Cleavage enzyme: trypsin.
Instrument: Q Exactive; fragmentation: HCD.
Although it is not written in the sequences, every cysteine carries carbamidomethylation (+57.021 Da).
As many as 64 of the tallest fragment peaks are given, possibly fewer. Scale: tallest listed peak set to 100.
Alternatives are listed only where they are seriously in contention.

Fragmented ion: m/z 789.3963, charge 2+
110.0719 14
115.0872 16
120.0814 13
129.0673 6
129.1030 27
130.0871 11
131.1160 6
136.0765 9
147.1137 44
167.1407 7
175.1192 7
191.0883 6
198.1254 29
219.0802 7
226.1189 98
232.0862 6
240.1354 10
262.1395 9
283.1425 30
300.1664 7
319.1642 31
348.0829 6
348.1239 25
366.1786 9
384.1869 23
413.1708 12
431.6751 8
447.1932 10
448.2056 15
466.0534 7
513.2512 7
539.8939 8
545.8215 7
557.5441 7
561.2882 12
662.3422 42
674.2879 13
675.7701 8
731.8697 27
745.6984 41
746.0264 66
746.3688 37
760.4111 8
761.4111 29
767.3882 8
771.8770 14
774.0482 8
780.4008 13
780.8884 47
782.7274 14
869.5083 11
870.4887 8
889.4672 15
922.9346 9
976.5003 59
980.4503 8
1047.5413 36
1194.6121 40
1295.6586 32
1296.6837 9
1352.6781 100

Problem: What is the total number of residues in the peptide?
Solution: 15 amino acid residues.

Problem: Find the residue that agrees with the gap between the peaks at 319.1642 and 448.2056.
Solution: The residue matching the gap of 129.0414 is glutamate (E), residue mass 129.0426.

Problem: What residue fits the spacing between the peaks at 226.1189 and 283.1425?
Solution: The spacing of 57.0236 matches glycine (G), whose residue mass is 57.0215.

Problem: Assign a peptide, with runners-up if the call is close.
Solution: PQGTFASQVTLEGDK
Match probability: 99%
Alternatives: none in contention

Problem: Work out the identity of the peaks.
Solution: F immonium at 120.0814 | y1-H2O at 129.1030 | y1-NH3 at 130.0871 | y1 at 147.1137 | a2 at 198.1254 | b2 at 226.1189 | y2 at 262.1395 | b3 at 283.1425 | y3 at 319.1642 | b4-H2O at 366.1786 | b4 at 384.1869 | y4 at 448.2056 | b5-H2O at 513.2512 | y5 at 561.2882 | y6 at 662.3422 | y14-H2O(2+) at 731.8697 | y7 at 761.4111 | precursor-H2O(2+) at 780.4008 | precursor-NH3(2+) at 780.8884 | y8 at 889.4672 | y9 at 976.5003 | y10 at 1047.5413 | y11 at 1194.6121 | y12 at 1295.6586 | y13 at 1352.6781

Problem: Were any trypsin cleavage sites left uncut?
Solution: Zero.

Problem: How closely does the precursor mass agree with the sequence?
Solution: The computed m/z is 789.3939; the error is therefore +3.0 ppm.